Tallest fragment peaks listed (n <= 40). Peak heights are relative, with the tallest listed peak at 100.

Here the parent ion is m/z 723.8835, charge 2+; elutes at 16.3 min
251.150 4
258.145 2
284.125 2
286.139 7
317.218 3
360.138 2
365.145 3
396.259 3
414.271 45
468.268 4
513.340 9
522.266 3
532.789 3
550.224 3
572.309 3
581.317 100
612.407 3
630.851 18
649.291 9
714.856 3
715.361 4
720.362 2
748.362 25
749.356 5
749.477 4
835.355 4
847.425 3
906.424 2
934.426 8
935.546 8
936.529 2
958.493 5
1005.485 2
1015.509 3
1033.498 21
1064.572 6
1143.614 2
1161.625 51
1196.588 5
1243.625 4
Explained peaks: 317.22 is y3; 414.27 is y4; 513.34 is y5; 612.41 is y6; 468.27 is y9^2; 1064.57 is y10; 532.79 is y10^2; 1161.63 is y11; 581.32 is y11^2; 630.85 is y12^2; 286.14 is b3; 835.36 is b8; 934.43 is b9; 1033.50 is b10; 1243.63 is b12; 396.26 is y4-H2O; 1143.61 is y11-H2O; 572.31 is y11-H2O^2; 258.15 is a3; 284.13 is int(PEG); 550.22 is int(PEGEH); 649.29 is int(PEGEHV)
Putative peptide: GEVPEGEHVVPLGK (very strong)
Calculated monoisotopic mass: 1445.7514 Da
Precursor error: +0.7 ppm
Bonds covered: 9 of 13
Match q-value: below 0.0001
Order not shown by the fragments: G1-E2, G6-H8, G13-K14

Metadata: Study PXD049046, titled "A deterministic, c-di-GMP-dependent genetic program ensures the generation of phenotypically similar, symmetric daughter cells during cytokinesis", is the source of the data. Sample: Myxococcus xanthus. For digestion, trypsin was used. Fragment spectra were generated by HCD and measured on Orbitrap Exploris 480.